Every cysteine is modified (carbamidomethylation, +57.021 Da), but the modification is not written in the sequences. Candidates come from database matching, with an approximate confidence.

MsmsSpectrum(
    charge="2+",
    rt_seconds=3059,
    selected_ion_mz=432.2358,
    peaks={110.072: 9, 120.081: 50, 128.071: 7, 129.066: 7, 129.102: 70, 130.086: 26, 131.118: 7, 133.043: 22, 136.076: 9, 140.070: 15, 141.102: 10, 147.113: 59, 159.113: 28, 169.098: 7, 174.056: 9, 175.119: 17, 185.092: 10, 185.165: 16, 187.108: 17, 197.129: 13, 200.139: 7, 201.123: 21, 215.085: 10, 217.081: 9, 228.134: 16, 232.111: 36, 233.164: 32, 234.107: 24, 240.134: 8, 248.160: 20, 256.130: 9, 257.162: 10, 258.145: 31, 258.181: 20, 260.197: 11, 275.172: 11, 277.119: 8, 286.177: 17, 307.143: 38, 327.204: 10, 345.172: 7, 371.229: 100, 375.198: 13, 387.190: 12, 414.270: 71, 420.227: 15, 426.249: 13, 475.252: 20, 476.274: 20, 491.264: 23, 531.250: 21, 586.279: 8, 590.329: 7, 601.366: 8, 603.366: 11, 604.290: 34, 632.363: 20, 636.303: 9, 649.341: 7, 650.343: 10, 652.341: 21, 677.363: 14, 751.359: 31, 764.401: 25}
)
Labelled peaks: 129.10 y1-H2O, 130.09 y1-NH3, 133.04 C(cam) immonium, 147.11 y1, 159.11 a2, 169.10 b2-H2O, 187.11 b2, 240.13 internal SVA-H2O, 256.13 b3-H2O, 258.15 internal SVA, 307.14 y2, 371.23 internal SVAL, 420.23 y3, 491.26 y4, 590.33 y5, 677.36 y6, 764.40 y7
Peptide call: VSSVALCK (near certain)
Modifications: only the fixed ones | Chemical formula: C36H66N10O12S | Calculated mass: 862.4582 Da | Precursor error: -1.4 ppm | Intensity explained: 39% | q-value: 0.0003 | Precursor neutral mass: 862.457 Da | Order not shown by the fragments: none

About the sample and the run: The sample is from Mus musculus. Proteolysis: trypsin. Fragmentation: HCD; instrument: Orbitrap Exploris 480.